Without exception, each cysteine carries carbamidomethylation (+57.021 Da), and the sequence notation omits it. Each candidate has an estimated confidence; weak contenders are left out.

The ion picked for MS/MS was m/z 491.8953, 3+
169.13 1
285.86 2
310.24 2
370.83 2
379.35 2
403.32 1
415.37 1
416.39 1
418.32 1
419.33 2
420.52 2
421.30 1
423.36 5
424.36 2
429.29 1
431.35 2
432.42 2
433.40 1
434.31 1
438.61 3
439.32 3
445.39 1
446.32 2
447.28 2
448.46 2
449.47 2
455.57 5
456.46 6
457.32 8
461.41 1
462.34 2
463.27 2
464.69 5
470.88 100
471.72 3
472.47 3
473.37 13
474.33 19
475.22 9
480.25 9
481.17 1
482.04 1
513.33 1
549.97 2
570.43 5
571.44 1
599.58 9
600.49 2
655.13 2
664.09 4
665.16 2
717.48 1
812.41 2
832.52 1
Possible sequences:
#1 M(ox)EVHEDFFLYK | 90%
PTMs: oxidation on M1; Molecular formula: C69H96N14O20S; Theoretical neutral mass: 1472.6646 Da; Cleavages seen: 5 of 10; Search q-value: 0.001; Taxon: Homo sapiens; Neutral mass: 1472.664 Da; Specificity: one end was not made by the enzyme; Order not fixed by the main ion series: M1-E2, H4-D6, L9-K11
Annotated peaks:
379.35,b6++
423.36,y3+
424.36,y3+ iso1
549.97,y8++
570.43,y4+
571.44,y4+ iso1
599.58,y9++

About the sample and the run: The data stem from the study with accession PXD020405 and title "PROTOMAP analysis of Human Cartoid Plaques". The sample was sourced from Homo sapiens. Recorded for this sample: material: carotid atherosclerotic plaque tissue; clinical group: carotid atherosclerosis; method: SDS-PAGE in-gel tryptic digest, label-free LC-MS/MS; fraction: gel band 11. The protease here was trypsin. Precursors were fragmented using CID. Fragments were measured at unit resolution, so match them within 0.5 m/z.